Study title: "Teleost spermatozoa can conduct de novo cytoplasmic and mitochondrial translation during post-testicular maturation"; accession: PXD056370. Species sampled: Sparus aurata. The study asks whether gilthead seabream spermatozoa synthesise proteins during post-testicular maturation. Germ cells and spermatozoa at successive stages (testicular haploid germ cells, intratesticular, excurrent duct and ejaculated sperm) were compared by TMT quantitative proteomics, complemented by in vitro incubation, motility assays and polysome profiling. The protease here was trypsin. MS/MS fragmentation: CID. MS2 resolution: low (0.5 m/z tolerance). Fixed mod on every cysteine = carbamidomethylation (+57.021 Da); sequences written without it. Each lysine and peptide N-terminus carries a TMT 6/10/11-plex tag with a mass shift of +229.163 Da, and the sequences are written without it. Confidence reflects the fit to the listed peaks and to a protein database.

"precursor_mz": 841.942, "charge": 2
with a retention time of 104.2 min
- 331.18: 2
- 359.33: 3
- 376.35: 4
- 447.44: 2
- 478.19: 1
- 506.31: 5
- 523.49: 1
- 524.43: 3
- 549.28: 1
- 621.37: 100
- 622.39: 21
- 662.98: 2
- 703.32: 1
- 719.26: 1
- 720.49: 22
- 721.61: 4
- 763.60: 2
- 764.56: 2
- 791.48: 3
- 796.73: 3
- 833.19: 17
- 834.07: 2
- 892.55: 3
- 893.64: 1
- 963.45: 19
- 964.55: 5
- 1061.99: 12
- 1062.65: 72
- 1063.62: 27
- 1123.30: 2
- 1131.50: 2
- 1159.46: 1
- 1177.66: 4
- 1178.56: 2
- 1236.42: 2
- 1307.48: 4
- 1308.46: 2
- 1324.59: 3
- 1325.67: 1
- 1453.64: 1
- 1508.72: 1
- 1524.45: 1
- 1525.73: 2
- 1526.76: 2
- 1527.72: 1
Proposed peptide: EFN(+0.98)GLGDCLAK
Probability: 0.98
Mods: deamidation on N3
Elemental formula: C68[13C]8H121N15[15N]2O23S
Observed mass: 1681.869 Da
Fragment matches: b3+ at 621.37; y8+ at 1062.65; y8+ iso1 at 1063.62; y4+ at 720.49; b3+ iso1 at 622.39; b7+ at 963.45; parent-H2O++ at 833.19; b2+ at 506.31; b7+ iso1 at 964.55; y9+ at 1177.66; y4+ iso1 at 721.61; y1+ at 376.35; y10+ at 1324.59; b5+ at 791.48; y6+ at 892.55; y2+ at 447.44; y10++ at 662.98; y9+ iso1 at 1178.56; y10+ iso1 at 1325.67; y6+ iso1 at 893.64